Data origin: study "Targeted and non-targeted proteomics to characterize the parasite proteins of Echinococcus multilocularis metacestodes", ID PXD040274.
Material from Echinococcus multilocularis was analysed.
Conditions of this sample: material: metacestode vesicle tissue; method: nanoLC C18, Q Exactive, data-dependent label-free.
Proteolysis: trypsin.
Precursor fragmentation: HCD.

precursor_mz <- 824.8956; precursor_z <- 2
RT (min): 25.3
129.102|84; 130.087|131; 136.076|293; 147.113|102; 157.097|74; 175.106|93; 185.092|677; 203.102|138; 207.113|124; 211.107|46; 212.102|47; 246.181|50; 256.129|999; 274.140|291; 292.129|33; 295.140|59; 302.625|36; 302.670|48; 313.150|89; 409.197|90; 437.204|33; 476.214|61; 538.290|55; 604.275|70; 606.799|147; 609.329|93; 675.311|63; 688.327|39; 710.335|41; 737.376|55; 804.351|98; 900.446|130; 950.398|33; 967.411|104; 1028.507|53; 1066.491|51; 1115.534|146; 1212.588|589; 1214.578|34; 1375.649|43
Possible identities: {"TTAYPSQYQAEYVK": "firm, 99%"}
PTMs: none
Chemical formula: C75H109N17O25
Calculated monoisotopic mass: 1647.7781 Da
Mass error: -0.9 ppm
Explained intensity: 85%
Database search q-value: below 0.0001
Taxon: Echinococcus multilocularis
Assignments:
147.113  y1
246.181  y2
538.290  y4
609.329  y5
737.376  y6
900.446  y7
1028.507  y8
1115.534  y9
1212.588  y10
606.799  y10(2+)
1375.649  y11
688.327  y11(2+)
203.102  b2
274.140  b3
437.204  b4
129.102  y1-H2O
130.087  y1-NH3
185.092  b2-H2O
256.129  b3-H2O
175.106  a2
292.129  internal QY
295.140  internal PSQ-H2O
313.150  internal PSQ
476.214  internal YPSQ
604.275  internal PSQYQ
675.311  internal PSQYQA
136.076  imm Y